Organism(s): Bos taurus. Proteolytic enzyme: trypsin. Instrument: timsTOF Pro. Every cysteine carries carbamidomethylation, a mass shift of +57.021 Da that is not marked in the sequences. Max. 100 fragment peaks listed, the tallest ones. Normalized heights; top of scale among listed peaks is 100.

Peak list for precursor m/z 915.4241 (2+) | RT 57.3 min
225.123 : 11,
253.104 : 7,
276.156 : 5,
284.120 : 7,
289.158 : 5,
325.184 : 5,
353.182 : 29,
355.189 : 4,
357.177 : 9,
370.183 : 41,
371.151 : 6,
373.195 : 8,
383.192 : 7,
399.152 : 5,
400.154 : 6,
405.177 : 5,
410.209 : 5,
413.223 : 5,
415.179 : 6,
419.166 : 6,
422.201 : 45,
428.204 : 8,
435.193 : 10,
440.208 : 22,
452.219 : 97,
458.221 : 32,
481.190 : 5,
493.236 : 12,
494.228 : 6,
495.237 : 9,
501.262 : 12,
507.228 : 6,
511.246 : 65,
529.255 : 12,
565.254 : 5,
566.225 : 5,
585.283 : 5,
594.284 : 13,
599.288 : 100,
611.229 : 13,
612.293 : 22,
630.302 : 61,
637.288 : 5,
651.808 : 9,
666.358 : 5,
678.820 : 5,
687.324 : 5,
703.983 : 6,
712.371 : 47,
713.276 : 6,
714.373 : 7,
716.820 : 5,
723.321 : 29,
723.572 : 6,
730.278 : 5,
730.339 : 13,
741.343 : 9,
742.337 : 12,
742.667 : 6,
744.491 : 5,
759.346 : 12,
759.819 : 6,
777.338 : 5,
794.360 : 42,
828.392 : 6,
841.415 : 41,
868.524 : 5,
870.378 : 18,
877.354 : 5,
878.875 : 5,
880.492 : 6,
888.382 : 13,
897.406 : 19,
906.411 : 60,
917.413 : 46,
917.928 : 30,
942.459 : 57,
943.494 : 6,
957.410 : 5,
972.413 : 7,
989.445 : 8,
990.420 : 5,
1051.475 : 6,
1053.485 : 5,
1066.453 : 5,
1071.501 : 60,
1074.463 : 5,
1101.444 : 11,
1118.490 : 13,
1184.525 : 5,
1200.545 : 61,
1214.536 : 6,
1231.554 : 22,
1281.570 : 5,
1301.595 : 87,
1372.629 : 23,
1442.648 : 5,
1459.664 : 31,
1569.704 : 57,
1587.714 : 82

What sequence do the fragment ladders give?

The precursor sits at m/z 915.4241 with charge 2+, so the neutral mass is 1828.834 Da.

The y series goes from the C-terminus, and its starting value is water plus a proton (19.018):
y2 289.158: +270.140 = possibly N + R
y3 452.219: +163.061 = Y
y4 599.288: +147.069 = F
y5 712.371: +113.083 = L/I
y6 841.415: +129.044 = E
y7 942.459: +101.044 = T
y8 1071.501: +129.042 = E
y9 1200.545: +129.044 = E
y10 1301.595: +101.050 = T
y11 1372.629: +71.034 = A
y12 1459.664: +87.035 = S
y13 1587.714: +128.050 = Q
Mass difference, last y ion to MH+: 242.13 = possibly E + L/I, or K + N

Reading from the N-terminal end, the b series starts at a proton (1.007):
b? 458.221: +457.214 = a stretch that the mass alone does not identify
b? 529.255: +71.034 = A
b? 630.302: +101.047 = T
b? 759.346: +129.044 = E
b? 888.382: +129.036 = E
b? 989.445: +101.063 = T
b? 1118.490: +129.045 = E
b? 1231.554: +113.064 = L/I

Reading, N- to C-terminus: [242.13]QSATEETELFY[270.140] (unresolved stretches are given as masses). L = Leu or Ile.

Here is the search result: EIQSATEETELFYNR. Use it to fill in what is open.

- EI: calculated 242.127, observed 242.13
- NR: calculated 270.144, observed 270.140
The peptide's calculated mass is 1828.848 Da.

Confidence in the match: 0.99
Identified fragments:
b2-H2O	225.123
y2	289.158
b3-H2O	353.182
y3-NH3	435.193
b4-H2O	440.208
y3	452.219
b4	458.221
a5	501.262
b5-H2O	511.246
b5	529.255
y4	599.288
b6-H2O	612.293
b6	630.302
y5	712.371
y12++	730.339
b7-H2O	741.343
b7	759.346
y13++	794.360
y6	841.415
b8-H2O	870.378
b8	888.382
precursor-H2O++	906.411
y7	942.459
b9-NH3	972.413
b9	989.445
y8-H2O	1053.485
y8	1071.501
b10-NH3	1101.444
b10	1118.490
y9	1200.545
b11-NH3	1214.536
b11	1231.554
y10	1301.595
y11	1372.629
y12-NH3	1442.648
y12	1459.664
y13-H2O	1569.704
y13	1587.714